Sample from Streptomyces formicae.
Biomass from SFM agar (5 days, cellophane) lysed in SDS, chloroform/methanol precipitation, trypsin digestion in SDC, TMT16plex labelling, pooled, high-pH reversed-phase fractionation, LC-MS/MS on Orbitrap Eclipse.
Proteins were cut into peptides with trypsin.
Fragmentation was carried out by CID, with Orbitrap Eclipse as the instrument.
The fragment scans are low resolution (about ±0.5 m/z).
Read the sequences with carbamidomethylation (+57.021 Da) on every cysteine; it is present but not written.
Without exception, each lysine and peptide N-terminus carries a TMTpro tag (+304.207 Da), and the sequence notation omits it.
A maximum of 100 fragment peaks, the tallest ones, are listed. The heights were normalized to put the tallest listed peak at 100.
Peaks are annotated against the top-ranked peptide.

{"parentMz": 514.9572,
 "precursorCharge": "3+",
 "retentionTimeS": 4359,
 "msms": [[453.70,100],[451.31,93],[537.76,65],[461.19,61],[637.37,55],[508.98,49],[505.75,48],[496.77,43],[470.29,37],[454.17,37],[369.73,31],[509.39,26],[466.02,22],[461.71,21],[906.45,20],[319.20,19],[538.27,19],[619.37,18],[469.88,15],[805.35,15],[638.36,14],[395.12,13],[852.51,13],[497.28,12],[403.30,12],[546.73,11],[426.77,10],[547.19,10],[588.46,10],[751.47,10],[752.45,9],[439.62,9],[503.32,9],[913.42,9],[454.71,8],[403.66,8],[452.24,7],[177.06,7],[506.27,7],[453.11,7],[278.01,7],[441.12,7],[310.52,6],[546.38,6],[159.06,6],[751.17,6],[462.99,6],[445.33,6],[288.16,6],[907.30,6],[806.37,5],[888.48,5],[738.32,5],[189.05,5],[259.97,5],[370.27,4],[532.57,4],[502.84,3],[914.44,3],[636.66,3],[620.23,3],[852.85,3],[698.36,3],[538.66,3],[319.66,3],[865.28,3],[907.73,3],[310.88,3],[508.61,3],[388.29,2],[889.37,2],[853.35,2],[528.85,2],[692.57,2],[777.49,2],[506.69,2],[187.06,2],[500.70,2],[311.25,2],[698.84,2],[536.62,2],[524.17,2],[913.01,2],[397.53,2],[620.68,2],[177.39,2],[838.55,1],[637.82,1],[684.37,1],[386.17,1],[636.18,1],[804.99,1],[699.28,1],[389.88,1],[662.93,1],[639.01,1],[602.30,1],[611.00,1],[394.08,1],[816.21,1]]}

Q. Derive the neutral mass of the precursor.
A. Evaluating 3 × (m/z − 1.00728) gives 1541.850 Da.

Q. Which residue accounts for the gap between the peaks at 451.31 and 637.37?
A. It works out to 186.06, which fits tryptophan (W) (residue mass 186.08).

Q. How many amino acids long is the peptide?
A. 7 residues long.

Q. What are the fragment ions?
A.
- 159.06: immonium W
- 319.20: y2++
- 369.73: y3++
- 403.30: b4++
- 451.31: y1+
- 452.24: y1+ iso1
- 453.70: b5++
- 508.98: p-H2O+++
- 537.76: b6-H2O++
- 546.73: b6++
- 619.37: b3+
- 620.23: b3+ iso1
- 637.37: y2+
- 805.35: b4+
- 806.37: b4+ iso1
- 888.48: b5-H2O+
- 889.37: b5-H2O+ iso1
- 906.45: b5+
- 907.30: b5+ iso1

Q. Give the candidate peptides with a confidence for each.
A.
- EGQWTWK (0.85)

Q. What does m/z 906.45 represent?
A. Ion b5+ is the peak at m/z 906.45: the first 5 residues (EGQWT), charge 1+.

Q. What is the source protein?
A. Serine protease (KY5_7358c, A0A291QLI5), residues 196 to 202.

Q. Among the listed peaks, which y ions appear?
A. y1, y2 and y3.